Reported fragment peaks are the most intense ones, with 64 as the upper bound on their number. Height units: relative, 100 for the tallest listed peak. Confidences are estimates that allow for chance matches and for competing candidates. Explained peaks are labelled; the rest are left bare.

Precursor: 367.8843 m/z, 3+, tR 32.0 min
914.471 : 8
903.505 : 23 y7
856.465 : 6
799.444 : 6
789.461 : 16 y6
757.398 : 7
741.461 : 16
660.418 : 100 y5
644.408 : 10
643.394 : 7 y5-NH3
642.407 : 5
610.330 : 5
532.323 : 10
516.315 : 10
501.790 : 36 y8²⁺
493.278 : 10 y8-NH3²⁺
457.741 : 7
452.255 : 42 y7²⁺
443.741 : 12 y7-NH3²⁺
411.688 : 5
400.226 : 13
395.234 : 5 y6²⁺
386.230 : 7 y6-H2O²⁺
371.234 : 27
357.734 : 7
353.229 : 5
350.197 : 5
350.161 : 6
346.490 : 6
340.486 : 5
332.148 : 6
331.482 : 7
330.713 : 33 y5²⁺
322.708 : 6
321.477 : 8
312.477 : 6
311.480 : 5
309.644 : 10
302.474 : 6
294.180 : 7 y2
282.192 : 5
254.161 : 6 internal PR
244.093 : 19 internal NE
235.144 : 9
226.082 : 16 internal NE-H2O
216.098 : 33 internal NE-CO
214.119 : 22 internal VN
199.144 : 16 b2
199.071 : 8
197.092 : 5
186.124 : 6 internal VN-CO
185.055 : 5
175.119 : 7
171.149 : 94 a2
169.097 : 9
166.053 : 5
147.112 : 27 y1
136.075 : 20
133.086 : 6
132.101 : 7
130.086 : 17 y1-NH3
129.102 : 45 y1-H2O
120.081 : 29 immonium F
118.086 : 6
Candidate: VVNEPRIFK (99%)
PTMs: none
Calculated monoisotopic mass: 1100.6342 Da
Matched intensity: 66%
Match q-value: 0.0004
Measured neutral mass: 1100.631 Da
Order not shown by the fragments: P5-I7

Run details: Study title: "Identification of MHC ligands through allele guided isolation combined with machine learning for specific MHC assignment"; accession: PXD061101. Species of origin: Homo sapiens. Sample conditions: strain: LP-1; material: cell line MHC class I immunopeptides; extract: 20% acetonitrile C18 elution. No protease was added before measurement. For these measurements the instrument was Q Exactive and fragmentation was done by HCD.